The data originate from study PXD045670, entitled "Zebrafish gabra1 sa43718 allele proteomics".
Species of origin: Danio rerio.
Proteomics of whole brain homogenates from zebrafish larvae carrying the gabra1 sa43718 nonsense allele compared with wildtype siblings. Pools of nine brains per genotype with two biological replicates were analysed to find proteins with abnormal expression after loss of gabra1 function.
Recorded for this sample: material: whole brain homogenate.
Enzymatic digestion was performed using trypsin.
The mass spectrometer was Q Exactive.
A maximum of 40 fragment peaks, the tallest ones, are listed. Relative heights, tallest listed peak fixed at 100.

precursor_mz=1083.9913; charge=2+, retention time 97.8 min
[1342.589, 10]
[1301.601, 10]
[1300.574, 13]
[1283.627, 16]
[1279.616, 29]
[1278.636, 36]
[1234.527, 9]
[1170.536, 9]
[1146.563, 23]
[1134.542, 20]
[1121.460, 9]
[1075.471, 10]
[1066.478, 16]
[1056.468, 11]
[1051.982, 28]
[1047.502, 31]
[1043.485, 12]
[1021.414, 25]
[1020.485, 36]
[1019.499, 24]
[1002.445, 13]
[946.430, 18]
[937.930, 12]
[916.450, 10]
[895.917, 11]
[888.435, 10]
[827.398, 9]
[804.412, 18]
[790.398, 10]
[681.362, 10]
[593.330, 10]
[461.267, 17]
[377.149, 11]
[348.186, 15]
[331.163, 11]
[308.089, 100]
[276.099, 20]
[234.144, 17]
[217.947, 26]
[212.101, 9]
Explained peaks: 1047.502 is y9, 1051.982 is parent-CH4SO²⁺, 1021.414 is b8, 1146.563 is y10, 276.099 is b2, 946.430 is y16²⁺, 804.412 is y7, 234.144 is y2, 461.267 is y4, 1283.627 is y11, 348.186 is y3, 937.930 is y16-NH3²⁺, 1056.468 is b9-CH4SO, 331.163 is y3-NH3, 895.917 is y15²⁺, 377.149 is b3, 1075.471 is parent-NH3²⁺, 916.450 is y8-NH3, 212.101 is b2-CH4SO, 1234.527 is b10
Peptide matches:
  M(ox)QTSYQEHVNESQQLNSK	near certain
Precursor mass error: +1.5 ppm
Bond coverage: 10 of 17
Protein: Ribosome-binding protein 1b isoform X1 (rrbp1b, A0AC58IEV4)
Organism: Danio rerio
Neutral mass: 2165.968 Da
Order not fixed by the main ion series: M1-Q2, S4-E7, S12-Q14, S17-K18